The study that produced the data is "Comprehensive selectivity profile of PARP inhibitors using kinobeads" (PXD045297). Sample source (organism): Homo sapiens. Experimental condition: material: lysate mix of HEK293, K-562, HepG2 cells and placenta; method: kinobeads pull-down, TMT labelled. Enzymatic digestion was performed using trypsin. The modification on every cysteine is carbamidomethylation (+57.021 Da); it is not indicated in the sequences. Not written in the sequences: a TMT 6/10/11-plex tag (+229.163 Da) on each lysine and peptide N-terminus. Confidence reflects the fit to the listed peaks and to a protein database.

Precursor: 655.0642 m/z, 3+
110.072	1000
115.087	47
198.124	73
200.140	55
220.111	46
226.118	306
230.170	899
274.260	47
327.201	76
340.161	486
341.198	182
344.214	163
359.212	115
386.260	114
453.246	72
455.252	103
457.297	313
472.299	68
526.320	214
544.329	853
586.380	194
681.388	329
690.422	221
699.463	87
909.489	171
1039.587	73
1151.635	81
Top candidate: NISHLDLKPQNIL, 0.99
PTMs: only the fixed ones | Precursor error: +2.0 ppm | Explained intensity: 86% | Taxon: Homo sapiens | Neutral mass: 1962.171 Da | Cleavage: one end was not made by the enzyme
Marked peaks: 110.072 -> immonium H; 198.124 -> int. PQ-CO; 226.118 -> int. PQ; 230.170 -> tag ion; 340.161 -> int. PQN; 341.198 -> b4²⁺; 344.214 -> b1; 453.246 -> int. PQNI; 455.252 -> b6²⁺; 457.297 -> b2; 526.320 -> b3-H2O; 544.329 -> b3; 586.380 -> int. DLK; 681.388 -> b4; 690.422 -> b8²⁺; 699.463 -> int. LDLK